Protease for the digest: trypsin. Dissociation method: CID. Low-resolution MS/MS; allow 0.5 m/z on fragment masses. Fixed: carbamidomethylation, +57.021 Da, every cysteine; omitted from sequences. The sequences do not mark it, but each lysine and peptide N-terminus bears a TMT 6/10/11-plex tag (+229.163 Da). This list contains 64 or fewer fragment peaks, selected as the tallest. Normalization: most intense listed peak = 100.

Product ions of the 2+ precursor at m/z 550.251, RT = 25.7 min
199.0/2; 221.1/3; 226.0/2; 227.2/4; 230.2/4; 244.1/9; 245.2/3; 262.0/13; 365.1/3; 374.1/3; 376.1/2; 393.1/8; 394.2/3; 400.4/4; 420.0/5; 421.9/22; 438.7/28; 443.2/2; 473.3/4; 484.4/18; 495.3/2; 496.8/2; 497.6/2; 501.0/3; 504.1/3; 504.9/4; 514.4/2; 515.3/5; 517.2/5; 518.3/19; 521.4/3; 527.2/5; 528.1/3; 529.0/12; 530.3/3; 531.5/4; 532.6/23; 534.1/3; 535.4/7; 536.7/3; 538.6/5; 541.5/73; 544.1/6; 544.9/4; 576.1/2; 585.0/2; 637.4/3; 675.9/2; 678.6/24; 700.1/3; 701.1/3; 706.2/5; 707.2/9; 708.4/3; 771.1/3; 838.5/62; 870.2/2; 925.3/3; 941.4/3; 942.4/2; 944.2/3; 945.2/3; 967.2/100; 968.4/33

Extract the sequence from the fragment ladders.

Precursor: m/z 550.251; charge: 2+; neutral mass: 1098.487 Da.

b series | from N-terminus | start H+ (1.007):
b2 400.4: +399.4 = a gap that could be A + V, or G + L/I, after taking off the terminal +229.16
b3 515.3: +114.9 = D
b4 678.6: +163.3 = Y
b5 838.5: +159.9 = C(+57.02)
b6 967.2: +128.7 = E
The gap from the last b ion to the whole peptide (MH+, less water) is 114.3, which corresponds to N

Together the steps give [399.4 Da]DYCEN, with each open stretch written as its mass.

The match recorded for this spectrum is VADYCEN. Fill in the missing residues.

(tmt)-VA accounts for the 399.4 gap (calc. 399.268).
The peptide's calculated mass is 1098.485 Da.

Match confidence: confident
Fragment matches:
244.1  y2-H2O
262.0  y2
400.4  b2
421.9  y3
515.3  b3
541.5  precursor-H2O 2+
678.6  b4
838.5  b5
967.2  b6